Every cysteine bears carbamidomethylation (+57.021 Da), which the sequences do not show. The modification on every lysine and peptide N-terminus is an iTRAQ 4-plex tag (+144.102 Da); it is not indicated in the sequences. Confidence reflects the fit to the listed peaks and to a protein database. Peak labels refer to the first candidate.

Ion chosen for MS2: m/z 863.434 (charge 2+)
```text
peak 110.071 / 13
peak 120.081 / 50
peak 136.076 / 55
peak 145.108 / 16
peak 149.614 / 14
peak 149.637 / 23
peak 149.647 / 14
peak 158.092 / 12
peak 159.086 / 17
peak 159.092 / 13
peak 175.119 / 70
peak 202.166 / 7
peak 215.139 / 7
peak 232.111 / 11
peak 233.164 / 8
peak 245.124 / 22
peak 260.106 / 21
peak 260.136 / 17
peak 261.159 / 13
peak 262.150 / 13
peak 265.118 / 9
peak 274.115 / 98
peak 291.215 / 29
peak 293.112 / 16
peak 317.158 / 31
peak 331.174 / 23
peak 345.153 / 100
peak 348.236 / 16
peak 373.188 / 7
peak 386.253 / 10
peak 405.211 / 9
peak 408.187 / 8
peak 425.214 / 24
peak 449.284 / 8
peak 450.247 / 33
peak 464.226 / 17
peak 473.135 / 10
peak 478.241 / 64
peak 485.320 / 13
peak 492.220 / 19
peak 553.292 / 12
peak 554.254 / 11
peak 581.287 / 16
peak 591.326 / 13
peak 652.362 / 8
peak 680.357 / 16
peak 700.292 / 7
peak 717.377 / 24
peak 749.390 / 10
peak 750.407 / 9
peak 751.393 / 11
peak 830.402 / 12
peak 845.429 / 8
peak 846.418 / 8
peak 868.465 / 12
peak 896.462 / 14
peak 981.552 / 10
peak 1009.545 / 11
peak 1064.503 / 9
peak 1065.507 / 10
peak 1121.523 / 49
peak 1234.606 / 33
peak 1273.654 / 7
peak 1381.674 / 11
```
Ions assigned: no assignments
Peptide: no reliable match

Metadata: Material from Mus musculus was analysed. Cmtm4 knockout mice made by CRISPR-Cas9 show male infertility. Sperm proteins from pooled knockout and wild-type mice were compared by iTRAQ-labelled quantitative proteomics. Recorded for this sample: material: sperm; itraq mix: Cmtm4 knockout and wild type. Digested with trypsin. Data were collected on Q Exactive.